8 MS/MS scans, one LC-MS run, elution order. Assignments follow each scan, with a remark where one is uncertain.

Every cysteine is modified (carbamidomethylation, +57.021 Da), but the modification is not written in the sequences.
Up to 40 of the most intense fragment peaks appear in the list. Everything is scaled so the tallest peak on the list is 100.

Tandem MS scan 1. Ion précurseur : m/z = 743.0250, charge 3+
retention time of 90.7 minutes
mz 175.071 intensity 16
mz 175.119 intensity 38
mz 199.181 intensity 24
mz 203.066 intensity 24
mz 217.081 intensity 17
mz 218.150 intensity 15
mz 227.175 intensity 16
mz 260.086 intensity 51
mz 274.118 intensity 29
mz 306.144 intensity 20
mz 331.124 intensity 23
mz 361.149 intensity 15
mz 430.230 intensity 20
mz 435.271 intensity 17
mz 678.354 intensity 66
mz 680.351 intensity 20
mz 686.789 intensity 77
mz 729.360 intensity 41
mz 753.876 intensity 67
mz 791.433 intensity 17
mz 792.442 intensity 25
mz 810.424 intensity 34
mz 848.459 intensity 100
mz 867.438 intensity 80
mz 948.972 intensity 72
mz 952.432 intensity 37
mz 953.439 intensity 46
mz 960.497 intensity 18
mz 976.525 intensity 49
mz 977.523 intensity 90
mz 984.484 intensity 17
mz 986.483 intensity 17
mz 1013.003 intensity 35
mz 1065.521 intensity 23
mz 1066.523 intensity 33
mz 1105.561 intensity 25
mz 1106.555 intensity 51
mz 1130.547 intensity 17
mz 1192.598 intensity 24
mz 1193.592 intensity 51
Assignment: SDGAYNIFANDRESIENLAK
Estimated probability: 90%
Share of listed intensity explained: 31%
Assigned peaks:
218.15,y2
680.35,y12(2+)
753.88,y13(2+)
810.42,y14(2+)
867.44,y15(2+)
948.97,y16(2+)
984.48,y17(2+)
1013.00,y18(2+)
203.07,b2
260.09,b3
331.12,b4
175.07,a2
Likely interfering peptide: GSFSEQGINEFLR (2+, m/z 742.36): y1 175.12, y3 435.27, y5 678.35, y7 848.46, y8 976.53, y9 1105.56, y10 1192.60

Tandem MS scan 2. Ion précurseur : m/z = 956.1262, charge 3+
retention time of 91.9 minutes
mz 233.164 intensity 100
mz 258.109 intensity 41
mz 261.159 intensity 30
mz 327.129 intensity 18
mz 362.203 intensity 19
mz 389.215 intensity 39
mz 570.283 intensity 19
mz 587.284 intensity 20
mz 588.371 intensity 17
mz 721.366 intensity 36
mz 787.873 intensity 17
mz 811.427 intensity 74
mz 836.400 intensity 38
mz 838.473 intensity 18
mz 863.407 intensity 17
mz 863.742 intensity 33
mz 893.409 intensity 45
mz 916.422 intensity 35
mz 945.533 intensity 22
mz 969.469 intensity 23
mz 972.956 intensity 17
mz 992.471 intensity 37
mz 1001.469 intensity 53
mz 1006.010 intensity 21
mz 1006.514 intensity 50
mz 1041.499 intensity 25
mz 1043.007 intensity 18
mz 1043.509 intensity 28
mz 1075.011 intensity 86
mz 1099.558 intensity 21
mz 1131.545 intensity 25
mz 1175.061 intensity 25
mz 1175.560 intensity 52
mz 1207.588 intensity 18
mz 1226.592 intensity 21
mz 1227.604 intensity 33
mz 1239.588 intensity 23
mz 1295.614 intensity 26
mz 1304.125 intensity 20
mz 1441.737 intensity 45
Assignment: FIQESIFGICPHM[Oxidation]TEDNKDLIQSK
Estimated probability: 99%
Share of listed intensity explained: 60%
Assigned peaks:
362.20,y3
588.37,y5
945.53,y8
787.87,y13(2+)
836.40,y14(2+)
916.42,y15(2+)
972.96,y16(2+)
1001.47,y17(2+)
1075.01,y18(2+)
1131.55,y19(2+)
1175.06,y20(2+)
1239.59,y21(2+)
261.16,b2
389.22,b3
969.47,y17-64(2+)
992.47,y17-18(2+)
1043.01,y18-64(2+)
1207.59,y21-64(2+)
587.28,b5-18
233.16,a2
258.11,QE internal
1043.51,y18-64(2+) isotope
1175.56,y20(2+) isotope

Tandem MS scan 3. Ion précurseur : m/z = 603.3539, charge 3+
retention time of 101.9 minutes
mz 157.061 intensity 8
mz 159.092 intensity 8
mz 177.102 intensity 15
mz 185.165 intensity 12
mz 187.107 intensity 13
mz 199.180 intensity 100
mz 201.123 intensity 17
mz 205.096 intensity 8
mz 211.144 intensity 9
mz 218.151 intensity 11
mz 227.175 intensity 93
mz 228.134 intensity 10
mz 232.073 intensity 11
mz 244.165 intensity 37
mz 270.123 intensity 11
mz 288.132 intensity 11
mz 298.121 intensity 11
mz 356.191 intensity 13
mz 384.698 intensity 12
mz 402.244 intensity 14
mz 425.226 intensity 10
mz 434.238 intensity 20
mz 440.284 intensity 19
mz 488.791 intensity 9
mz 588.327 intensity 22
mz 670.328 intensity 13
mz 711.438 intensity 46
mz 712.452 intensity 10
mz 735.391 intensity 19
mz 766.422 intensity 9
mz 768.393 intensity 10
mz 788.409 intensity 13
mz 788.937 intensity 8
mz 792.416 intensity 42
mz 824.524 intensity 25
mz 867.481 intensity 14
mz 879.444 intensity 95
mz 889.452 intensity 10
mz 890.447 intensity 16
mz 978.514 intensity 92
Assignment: QTLSTPGTVVLGTIPVPK
Estimated probability: 60%
Assigned peaks:
244.17,y2
440.28,y4
711.44,y7
824.52,y8
768.39,b8-18

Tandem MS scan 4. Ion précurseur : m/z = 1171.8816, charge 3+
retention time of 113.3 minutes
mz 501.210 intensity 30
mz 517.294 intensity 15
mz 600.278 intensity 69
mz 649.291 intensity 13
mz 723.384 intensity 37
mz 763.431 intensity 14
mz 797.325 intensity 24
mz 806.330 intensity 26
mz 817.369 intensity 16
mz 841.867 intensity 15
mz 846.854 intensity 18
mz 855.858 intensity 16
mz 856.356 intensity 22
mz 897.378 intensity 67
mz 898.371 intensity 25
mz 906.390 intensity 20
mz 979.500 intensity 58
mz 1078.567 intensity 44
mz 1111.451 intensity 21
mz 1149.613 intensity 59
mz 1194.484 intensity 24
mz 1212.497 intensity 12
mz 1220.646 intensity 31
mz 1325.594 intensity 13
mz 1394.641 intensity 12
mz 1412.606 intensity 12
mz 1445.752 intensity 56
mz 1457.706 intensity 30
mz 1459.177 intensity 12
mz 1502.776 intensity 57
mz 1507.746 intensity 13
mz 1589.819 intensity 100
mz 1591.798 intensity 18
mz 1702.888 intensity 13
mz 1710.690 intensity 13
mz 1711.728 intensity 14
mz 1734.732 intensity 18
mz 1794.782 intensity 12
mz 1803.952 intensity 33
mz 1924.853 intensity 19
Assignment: CPSGVVPACHNSEDTVTISGPQAAVSEFVEQLK
Estimated probability: 90%
Share of listed intensity explained: 78%; Protein match: Fatty acid synthase (Fasn, G3GXD7)
Assigned peaks:
517.29,y4
763.43,y6
979.50,y8
1078.57,y9
1149.61,y10
1220.65,y11
1445.75,y13
723.38,y13(2+)
1502.78,y14
1589.82,y15
1702.89,y16
1803.95,y17
1457.71,y27(2+)
501.21,b5
600.28,b6
806.33,b15(2+)
1710.69,b16
855.86,b16(2+)
906.39,b17(2+)
1924.85,b18
797.33,b15-18(2+)
846.85,b16-18(2+)
897.38,b17-18(2+)
856.36,b16(2+) isotope

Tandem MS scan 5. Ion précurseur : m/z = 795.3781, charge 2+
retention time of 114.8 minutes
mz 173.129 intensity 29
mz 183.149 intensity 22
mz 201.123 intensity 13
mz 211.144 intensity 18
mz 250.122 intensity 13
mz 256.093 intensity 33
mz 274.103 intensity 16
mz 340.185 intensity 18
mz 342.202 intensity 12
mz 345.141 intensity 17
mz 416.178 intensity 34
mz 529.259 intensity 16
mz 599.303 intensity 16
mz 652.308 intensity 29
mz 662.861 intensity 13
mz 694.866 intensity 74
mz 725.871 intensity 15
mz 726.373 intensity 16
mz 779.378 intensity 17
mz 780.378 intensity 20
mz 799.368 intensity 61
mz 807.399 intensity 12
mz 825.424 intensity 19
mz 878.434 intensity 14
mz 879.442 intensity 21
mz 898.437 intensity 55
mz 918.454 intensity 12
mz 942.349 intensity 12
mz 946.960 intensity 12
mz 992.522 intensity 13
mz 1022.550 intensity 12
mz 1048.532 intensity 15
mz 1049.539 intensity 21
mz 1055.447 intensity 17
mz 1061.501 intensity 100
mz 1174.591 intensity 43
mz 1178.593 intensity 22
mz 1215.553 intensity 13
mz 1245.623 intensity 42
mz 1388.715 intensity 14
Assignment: DTGAALYVFSEFNR
Estimated probability: 99%
Share of listed intensity explained: 46%; Protein match: Zinc phosphodiesterase ELAC protein 2 (Elac2, A0A9J7GFK2)
Assigned peaks:
652.31,y5
799.37,y6
898.44,y7
1061.50,y8
1174.59,y9
1245.62,y10
274.10,b3
345.14,b4
416.18,b5
529.26,b6
256.09,b3-18

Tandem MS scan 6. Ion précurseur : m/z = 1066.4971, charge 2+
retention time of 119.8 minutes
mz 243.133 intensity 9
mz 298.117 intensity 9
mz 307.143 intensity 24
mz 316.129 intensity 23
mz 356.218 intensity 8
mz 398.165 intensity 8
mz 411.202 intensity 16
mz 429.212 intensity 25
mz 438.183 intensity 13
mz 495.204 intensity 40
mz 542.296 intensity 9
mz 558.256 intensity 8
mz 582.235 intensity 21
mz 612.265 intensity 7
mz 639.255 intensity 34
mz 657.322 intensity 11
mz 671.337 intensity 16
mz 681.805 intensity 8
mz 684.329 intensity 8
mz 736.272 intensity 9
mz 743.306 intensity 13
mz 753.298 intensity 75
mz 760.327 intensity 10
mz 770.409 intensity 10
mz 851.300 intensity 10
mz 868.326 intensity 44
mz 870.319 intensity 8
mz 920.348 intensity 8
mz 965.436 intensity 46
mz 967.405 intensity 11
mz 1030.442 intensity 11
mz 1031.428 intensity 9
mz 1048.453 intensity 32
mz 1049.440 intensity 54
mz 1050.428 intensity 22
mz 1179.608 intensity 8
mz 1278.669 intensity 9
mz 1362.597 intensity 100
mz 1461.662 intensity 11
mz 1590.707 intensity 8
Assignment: EWLIEVPGGADPMEDQFAK
Estimated probability: 90%
Share of listed intensity explained: 37%
Assigned peaks:
965.44,y8
1362.60,y13
681.81,y13(2+)
1461.66,y14
1590.71,y15
316.13,b2
429.21,b3
542.30,b4
671.34,b5
770.41,b6
298.12,b2-18
411.20,b3-18
356.22,LIE internal
398.17,PGGAD internal

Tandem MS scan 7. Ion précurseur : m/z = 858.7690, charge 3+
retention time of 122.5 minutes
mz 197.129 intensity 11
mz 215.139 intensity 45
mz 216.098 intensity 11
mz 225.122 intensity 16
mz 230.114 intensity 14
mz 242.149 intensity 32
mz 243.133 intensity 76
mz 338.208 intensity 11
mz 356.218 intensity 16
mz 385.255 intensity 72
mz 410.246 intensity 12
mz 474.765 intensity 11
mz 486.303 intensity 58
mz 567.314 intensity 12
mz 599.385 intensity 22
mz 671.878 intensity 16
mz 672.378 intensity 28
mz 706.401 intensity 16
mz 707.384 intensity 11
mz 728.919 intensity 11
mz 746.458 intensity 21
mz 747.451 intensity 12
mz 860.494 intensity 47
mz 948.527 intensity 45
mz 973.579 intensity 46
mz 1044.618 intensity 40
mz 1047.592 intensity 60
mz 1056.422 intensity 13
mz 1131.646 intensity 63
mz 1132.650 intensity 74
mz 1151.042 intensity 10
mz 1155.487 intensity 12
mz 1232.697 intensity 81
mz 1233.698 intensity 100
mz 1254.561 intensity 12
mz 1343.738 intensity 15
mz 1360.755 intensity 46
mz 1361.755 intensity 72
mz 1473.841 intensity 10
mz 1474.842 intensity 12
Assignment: RGPAPLNLEVPTYEFTSDDVVVVG
Estimated probability: 60%
Assigned peaks:
706.40,b7
410.25,b8(2+)
948.53,b9
474.77,b9(2+)
1047.59,b10
Likely interfering peptide: ELIQTSALNFLTPLR (2+, m/z 858.49): b2 243.13, b3 356.22, y3 385.26, y4 486.30, y5 599.39, y6 746.46, y7 860.49, y8 973.58, y9 1044.62, y10 1131.65, y11 1232.70, y12 1360.76, y13 1473.84

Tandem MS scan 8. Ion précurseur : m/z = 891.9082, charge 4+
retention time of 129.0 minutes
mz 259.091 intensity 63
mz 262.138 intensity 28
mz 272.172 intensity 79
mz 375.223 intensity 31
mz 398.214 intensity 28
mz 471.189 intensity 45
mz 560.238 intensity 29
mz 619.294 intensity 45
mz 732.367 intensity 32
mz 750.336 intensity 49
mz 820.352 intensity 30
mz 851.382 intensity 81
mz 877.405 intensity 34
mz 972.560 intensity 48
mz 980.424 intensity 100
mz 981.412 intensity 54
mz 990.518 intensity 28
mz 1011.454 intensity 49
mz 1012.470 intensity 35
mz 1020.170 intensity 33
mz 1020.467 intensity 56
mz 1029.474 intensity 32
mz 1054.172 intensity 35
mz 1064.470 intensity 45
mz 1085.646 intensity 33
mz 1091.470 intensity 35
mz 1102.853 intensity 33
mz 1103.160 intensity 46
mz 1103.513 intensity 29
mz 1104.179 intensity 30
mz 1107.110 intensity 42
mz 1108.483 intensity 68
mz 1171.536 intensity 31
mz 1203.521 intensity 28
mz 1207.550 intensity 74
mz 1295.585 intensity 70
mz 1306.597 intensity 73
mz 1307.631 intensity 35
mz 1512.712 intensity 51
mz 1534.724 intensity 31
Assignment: EEFTAFLHPEEYDYMKDIVVQETMEDIDK
Estimated probability: 90%
Share of listed intensity explained: 48%
Assigned peaks:
262.14,y2
375.22,y3
619.29,y5
750.34,y6
851.38,y7
980.42,y8
1108.48,y9
1207.55,y10
1306.60,y11
1534.72,y13
1295.59,y21(2+)
1102.85,y27(3+)
259.09,b2
1091.47,y9-17
560.24,b5-18
1064.47,b17-18(2+)

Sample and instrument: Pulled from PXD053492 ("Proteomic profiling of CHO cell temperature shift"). Species sampled: Cricetulus griseus. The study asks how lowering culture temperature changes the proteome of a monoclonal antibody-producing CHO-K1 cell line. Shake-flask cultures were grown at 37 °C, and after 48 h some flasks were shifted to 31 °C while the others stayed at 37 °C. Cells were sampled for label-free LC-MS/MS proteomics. Protease: trypsin. Acquisition: HCD on Orbitrap Eclipse.